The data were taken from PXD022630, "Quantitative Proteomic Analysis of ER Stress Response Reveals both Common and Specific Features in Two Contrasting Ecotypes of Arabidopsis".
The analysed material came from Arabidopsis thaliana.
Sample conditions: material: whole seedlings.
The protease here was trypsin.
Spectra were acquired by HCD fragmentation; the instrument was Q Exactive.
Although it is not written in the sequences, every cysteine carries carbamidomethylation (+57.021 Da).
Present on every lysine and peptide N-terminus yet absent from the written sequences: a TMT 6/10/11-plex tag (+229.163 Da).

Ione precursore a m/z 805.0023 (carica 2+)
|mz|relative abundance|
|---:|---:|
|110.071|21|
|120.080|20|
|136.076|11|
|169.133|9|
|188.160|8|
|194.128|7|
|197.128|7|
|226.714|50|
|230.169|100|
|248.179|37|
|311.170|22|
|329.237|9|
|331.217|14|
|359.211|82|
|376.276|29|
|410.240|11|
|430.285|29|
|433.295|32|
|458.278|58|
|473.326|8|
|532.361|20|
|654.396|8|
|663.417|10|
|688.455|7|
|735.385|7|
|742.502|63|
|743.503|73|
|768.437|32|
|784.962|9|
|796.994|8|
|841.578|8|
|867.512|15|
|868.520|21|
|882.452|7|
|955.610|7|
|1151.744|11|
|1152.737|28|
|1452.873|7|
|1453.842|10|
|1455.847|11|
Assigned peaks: 230.169 [cleaved tag] | 359.211 [b1] | 742.502 [y5] | 458.278 [b2] | 768.437 [b5] | 433.295 [y2] | 430.285 [a2] | 376.276 [y1] | 311.170 [PVN internal] | 532.361 [y3] | 867.512 [b6] | 331.217 [a1] | 1151.744 [y9] | 410.240 [VPVN internal] | 169.133 [VP-CO internal] | 654.396 [b4] | 841.578 [y6] | 197.128 [VP internal] | 955.610 [y7]
Potential peptides:
1. EVPVNVPIVGK (confident)
Modified residues: only the fixed ones; Theoretical neutral mass: 1608.0016 Da; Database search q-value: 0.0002; Observed mass: 1607.990 Da; Residues the ladder does not order: P3-V4, P7-I8